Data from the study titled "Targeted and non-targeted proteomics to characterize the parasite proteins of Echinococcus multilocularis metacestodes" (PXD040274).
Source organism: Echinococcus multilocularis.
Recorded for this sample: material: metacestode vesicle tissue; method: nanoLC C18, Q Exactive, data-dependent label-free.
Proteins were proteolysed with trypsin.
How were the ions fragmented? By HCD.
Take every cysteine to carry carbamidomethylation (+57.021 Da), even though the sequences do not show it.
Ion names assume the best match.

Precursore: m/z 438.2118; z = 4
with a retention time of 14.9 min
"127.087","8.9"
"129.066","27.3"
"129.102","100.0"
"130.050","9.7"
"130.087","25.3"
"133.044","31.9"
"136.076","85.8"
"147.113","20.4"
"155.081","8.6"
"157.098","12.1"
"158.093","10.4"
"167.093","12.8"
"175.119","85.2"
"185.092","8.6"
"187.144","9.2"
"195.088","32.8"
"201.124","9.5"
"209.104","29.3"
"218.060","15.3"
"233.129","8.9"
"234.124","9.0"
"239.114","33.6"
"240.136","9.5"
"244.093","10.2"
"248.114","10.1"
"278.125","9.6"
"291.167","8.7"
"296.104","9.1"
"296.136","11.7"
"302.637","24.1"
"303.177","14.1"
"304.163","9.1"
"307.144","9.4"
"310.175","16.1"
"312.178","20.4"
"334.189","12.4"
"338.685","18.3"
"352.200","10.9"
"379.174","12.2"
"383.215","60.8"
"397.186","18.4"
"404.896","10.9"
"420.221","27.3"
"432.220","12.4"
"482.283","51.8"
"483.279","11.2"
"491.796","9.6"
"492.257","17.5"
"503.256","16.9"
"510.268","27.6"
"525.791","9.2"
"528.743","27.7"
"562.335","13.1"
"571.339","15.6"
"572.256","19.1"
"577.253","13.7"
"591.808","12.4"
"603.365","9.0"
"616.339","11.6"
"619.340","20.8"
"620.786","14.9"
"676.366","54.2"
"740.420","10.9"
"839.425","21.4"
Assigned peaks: 133.044 Imm-C(cam); 136.076 Imm-Y; 157.098 internal-SP-CO; 158.093 y1-NH3+; 167.093 internal-GH-CO; 175.119 y1+; 185.092 internal-SP; 187.144 a2+; 195.088 internal-GH; 209.104 internal-HA; 218.060 internal-GC; 233.129 y4-NH3++; 239.114 internal-TH; 278.125 internal-HAS-H2O; 296.136 internal-HAS; 304.163 b6++; 310.175 y5++; 312.178 y2+; 334.189 b3-H2O+; 338.685 y6++; 352.200 b3+; 383.215 y3+; 397.186 internal-THAS; 420.221 y7++; 482.283 y4+; 492.257 b5-H2O+; 510.268 b5+; 528.743 y9++; 572.256 y10++; 619.340 y5+; 620.786 y11++; 676.366 y6+; 839.425 y7+
Putative peptide: ITHASPSGCYGHVAHR
Estimated probability: 99%
Modified residues: only the fixed ones
Calculated mass: 1748.8165 Da
Precursor error: +0.9 ppm
Bond coverage: 11 of 15
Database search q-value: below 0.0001
Species: Echinococcus multilocularis
Neutral mass: 1748.818 Da